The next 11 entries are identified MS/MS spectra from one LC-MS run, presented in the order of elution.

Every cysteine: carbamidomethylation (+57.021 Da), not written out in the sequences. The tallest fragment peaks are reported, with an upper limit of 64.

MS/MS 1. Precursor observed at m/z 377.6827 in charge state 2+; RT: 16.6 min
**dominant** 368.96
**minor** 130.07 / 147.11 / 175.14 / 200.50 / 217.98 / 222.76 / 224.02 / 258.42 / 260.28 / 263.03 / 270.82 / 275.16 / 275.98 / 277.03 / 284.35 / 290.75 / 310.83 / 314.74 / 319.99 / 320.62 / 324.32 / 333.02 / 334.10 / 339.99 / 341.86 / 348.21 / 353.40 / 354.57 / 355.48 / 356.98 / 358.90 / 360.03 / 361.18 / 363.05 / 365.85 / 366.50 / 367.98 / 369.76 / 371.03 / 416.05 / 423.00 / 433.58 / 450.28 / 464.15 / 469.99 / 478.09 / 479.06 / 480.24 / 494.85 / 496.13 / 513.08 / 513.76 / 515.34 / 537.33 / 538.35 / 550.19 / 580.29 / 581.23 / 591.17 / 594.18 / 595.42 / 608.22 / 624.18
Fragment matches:
147.11: y1
217.98: b2
260.28: y2
275.16: b3
368.96: precursor-18^2
480.24: y4
537.33: y5
538.35: y5 M+1
594.18: y6
608.22: b6
Matches:
- CGGGYIK [99%]
Monoisotopic mass: 753.3480 Da; Share of listed intensity explained: 42%

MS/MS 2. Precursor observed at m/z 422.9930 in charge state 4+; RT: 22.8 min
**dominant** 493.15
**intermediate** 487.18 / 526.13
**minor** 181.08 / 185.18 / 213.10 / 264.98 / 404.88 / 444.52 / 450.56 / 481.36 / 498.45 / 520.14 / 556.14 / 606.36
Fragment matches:
185.18: a2
213.10: b2
404.88: y11^3
450.56: y12^3
487.18: y14-18^3
493.15: y14^3
526.13: y15^3
Matches:
- IVGAHTDSPNLALKPR [90%]
Monoisotopic mass: 1687.9370 Da; Share of listed intensity explained: 88%; Protein: aspartyl aminopeptidase (Tb03.3K10.500, Q57V45); Protein positions: 86-101

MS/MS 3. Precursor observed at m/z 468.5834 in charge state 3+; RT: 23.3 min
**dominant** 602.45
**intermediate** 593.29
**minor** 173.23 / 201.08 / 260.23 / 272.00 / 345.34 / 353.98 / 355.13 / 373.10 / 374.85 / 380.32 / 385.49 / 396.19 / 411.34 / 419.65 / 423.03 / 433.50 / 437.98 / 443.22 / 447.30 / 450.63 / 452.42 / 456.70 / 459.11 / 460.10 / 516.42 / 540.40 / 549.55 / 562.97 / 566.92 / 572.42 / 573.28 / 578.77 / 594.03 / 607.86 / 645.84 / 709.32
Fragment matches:
201.08: b2
355.13: b4-18
516.42: y9^2
566.92: y10^2
593.29: y11-18^2
602.45: y11^2
Matches:
- SIATGTNPIDMKR [90%]
Monoisotopic mass: 1402.7238 Da; Share of listed intensity explained: 66%; Protein: Chaperonin HSP60, mitochondrial (HSP60, Q37683); Protein positions: 113-125

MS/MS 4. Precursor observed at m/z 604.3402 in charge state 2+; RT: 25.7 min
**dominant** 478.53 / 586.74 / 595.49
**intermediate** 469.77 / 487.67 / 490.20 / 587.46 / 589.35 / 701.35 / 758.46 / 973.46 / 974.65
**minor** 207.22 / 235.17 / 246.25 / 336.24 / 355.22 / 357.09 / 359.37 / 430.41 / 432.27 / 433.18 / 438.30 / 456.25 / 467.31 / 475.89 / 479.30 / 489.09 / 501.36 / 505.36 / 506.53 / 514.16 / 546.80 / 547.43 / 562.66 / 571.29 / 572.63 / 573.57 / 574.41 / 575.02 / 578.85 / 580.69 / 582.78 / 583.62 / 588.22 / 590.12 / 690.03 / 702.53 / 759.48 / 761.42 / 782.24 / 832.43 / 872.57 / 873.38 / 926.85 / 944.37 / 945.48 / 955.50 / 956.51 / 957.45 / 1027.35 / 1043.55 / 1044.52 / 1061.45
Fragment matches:
207.22: a2
235.17: b2
246.25: y2
336.24: b3
359.37: y3
430.41: y4
432.27: b4-18
433.18: b4-17
478.53: y10-18^2
487.67: y10^2
490.20: b5-17
501.36: y5
589.35: b6-17
595.49: precursor-18^2
701.35: y7
702.53: y7 M+1
758.46: y8
759.48: y8 M+1
761.42: b8-17
832.43: b9-17
872.57: y9
955.50: y10-18
956.51: y10-17
957.45: y10-17 M+1
973.46: y10
974.65: y10 M+1
1043.55: b11-18
1061.45: b11
Matches:
- YATNGVTAAIVK [99%]
Monoisotopic mass: 1206.6608 Da; Share of listed intensity explained: 58%; Protein: aspartyl aminopeptidase (Tb03.3K10.500, Q57V45); Protein positions: 360-371

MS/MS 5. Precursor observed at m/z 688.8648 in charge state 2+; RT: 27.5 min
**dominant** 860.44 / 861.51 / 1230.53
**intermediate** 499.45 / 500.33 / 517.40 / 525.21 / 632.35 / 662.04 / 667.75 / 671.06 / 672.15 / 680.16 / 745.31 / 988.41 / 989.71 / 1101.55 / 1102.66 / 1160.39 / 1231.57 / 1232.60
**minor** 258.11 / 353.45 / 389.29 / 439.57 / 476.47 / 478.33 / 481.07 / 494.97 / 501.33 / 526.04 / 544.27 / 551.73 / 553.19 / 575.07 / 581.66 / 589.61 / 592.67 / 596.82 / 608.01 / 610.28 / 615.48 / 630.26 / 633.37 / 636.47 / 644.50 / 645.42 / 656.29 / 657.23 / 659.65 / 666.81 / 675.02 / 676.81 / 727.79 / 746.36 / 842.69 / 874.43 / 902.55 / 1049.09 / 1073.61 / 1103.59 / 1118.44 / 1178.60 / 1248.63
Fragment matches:
258.11: y2-18
389.29: y3
517.40: y4
525.21: y8^2
589.61: y9^2
632.35: y5
633.37: y5 M+1
680.16: precursor-18^2
745.31: y6 or b6
860.44: b7
861.51: b7 M+1
988.41: b8
1101.55: b9
1102.66: b9 M+1
1230.53: b10
1231.57: b10 M+1
Matches:
- AQEFRIDQLEK [99%]
Monoisotopic mass: 1375.7096 Da; Share of listed intensity explained: 51%; Protein: Uncharacterized protein (Tb06.30P15.360, Q586H9); Protein positions: 284-294

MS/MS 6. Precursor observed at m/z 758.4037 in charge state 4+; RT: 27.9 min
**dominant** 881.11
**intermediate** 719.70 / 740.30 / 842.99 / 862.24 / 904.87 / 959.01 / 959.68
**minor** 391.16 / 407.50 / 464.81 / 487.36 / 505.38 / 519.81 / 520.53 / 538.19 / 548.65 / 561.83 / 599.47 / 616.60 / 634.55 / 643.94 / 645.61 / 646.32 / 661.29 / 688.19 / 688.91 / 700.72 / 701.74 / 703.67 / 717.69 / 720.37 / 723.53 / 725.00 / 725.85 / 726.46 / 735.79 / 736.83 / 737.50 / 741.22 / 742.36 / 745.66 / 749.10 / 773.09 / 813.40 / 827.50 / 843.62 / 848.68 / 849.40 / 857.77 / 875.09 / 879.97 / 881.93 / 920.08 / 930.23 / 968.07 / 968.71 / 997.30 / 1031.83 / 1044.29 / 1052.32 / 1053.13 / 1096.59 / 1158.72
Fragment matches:
391.16: b4
505.38: b6
740.30: b22^3
813.40: y7
842.99: y23^3
862.24: y24^3
881.11: y25^3
904.87: b18^2 or y26^3
959.01: y27^3 or y17-18^2
968.07: y17^2
997.30: b20^2
1052.32: y19^2
1096.59: b12
Matches:
- GVYAGGPLGRPAPYTRPPANPQPPEETLK [90%]
Monoisotopic mass: 3029.5723 Da; Share of listed intensity explained: 56%; Protein: RNA-binding protein, putative (Tb10.61.3200, Q388M7); Protein positions: 208-236

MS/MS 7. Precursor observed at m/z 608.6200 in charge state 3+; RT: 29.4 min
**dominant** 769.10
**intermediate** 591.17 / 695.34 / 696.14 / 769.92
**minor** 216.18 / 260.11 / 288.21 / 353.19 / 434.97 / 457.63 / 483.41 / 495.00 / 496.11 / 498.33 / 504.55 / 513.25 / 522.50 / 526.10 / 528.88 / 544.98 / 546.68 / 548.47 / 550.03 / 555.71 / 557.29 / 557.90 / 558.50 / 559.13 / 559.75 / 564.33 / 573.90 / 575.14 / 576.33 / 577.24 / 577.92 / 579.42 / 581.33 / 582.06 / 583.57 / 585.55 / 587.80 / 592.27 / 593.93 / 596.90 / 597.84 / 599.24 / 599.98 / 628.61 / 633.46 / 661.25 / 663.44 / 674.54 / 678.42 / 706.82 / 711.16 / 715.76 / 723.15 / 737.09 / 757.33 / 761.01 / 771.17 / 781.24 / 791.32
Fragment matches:
260.11: a2
288.21: b2
434.97: b3
528.88: y9^2
546.68: b9^2
557.29: y10^2
582.06: b4
695.34: y12^2
711.16: b5
769.10: y13^2
Matches:
- TWM(ox)FEGPARVEEAER [99%]
Monoisotopic mass: 1822.8308 Da; Share of listed intensity explained: 46%; Protein: peptidylprolyl isomerase (Tb10.61.0180, Q387Q5); Protein positions: 264-278

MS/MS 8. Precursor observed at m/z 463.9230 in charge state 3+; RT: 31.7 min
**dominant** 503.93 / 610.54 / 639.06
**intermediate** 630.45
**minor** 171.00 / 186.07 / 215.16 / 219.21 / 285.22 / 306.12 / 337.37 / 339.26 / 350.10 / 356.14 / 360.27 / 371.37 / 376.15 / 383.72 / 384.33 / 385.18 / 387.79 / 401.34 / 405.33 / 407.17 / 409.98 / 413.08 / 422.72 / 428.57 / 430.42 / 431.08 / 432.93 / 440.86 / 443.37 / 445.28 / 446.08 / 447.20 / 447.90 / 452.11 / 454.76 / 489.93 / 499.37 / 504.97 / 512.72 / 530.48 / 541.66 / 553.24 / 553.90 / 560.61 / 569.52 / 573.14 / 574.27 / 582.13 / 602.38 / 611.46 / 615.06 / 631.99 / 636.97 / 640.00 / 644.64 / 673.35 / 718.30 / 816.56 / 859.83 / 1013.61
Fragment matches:
171.00: b2
337.37: y6^2
360.27: y3
384.33: b4
385.18: b4 M+1
430.42: y8^2
503.93: y9^2
553.24: y10^2
574.27: y5
602.38: b6
610.54: y11^2
639.06: y12^2
Matches:
- IGNVFADVVDGKR [99%]
Monoisotopic mass: 1388.7412 Da; Share of listed intensity explained: 63%; Protein: Mitogen-activated protein kinase (Tb06.28P18.710, Q585N3); Protein positions: 61-73

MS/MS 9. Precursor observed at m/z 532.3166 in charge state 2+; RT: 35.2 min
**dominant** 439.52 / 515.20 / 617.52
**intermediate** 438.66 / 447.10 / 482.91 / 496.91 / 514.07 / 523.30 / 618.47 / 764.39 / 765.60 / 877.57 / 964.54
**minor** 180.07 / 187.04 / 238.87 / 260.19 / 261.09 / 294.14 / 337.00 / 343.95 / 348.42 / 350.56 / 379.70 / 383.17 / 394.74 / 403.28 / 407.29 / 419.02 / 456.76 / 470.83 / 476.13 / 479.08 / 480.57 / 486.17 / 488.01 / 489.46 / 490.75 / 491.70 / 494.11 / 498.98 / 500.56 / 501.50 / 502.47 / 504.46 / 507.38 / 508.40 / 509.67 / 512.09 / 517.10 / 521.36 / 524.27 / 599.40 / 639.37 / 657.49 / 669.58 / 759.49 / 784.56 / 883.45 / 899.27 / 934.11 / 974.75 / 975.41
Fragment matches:
187.04: b2
260.19: y2
383.17: y6^2
407.29: y3
439.52: y7^2
447.10: b4
482.91: y8^2
523.30: precursor-18^2
599.40: y5-18
617.52: y5
618.47: y5 M+1
639.37: b6-18
657.49: b6
764.39: y6
877.57: y7
964.54: y8
Matches:
- VSLM(ox)PLFIK [99%]
Monoisotopic mass: 1062.6147 Da; Share of listed intensity explained: 46%; Protein: Dihydrolipoamide acetyltransferase component of pyruvate dehydrogenase complex (Tb05.45E22.630, Q57Z16); Protein positions: 261-269

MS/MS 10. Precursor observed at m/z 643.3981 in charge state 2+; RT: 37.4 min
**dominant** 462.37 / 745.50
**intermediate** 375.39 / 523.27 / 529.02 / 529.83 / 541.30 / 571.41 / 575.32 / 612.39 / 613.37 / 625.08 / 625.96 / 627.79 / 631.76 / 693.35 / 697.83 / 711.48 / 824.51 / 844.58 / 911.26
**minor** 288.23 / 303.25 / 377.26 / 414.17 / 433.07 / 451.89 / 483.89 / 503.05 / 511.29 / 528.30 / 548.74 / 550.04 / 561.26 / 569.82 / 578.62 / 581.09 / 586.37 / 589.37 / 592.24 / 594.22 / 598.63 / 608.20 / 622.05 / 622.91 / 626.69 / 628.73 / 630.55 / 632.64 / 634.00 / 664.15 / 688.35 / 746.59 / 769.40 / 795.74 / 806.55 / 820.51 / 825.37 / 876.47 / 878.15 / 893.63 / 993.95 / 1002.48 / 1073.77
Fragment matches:
288.23: y2
375.39: y3
462.37: y4
523.27: b6-18
541.30: b6
575.32: y5
688.35: y6
711.48: b8
745.50: y7
746.59: y7 M+1
806.55: b9-18
824.51: b9
825.37: b9 M+1
844.58: y8
893.63: b10-18
1002.48: y10
1073.77: y11
Matches:
- VLASAVGIISSIR [99%]
Monoisotopic mass: 1284.7765 Da; Share of listed intensity explained: 41%; Protein: PH domain-containing protein (Tb03.48O8.360, Q582W2); Protein positions: 266-278

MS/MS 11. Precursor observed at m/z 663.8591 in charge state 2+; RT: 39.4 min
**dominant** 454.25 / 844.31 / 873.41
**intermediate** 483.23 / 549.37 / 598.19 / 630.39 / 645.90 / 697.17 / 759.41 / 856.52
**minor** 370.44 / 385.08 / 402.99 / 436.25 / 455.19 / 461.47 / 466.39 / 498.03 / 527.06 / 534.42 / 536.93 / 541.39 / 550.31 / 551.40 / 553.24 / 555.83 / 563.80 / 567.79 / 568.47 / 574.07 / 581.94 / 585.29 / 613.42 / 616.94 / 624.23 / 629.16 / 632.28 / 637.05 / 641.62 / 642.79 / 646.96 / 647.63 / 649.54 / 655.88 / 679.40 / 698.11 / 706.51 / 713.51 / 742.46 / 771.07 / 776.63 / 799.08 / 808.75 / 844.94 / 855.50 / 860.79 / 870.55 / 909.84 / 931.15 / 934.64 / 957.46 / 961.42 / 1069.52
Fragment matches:
436.25: y4-18
454.25: y4
455.19: y4 M+1
483.23: b5
568.47: y5
630.39: b6
679.40: y6-18
759.41: b7
844.31: y7
855.50: b8-18
873.41: b8
957.46: y8
Matches:
- AANLLFENPPQL [90%]
Monoisotopic mass: 1325.6980 Da; Share of listed intensity explained: 51%; Protein: UV excision repair protein RAD23 (Tb03.26J7.270, Q580M6); Protein positions: 310-321

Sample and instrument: Sample from Trypanosoma brucei. Cell lysate passed over TbUMSBP2 affinity column; high-salt eluates separated by SDS-PAGE, bands excised and trypsin-digested; peptides analysed by LC-MS/MS on LTQ Orbitrap. Sample details: material: cell lysate; treatment: affinity pull-down with TbUMSBP2 bait; extract: high-salt eluate, SDS-PAGE gel band, tryptic digest. Cleaved with trypsin. Instrument: LTQ Orbitrap; fragmentation: CID. Expect fragment mass errors of up to 0.5 m/z.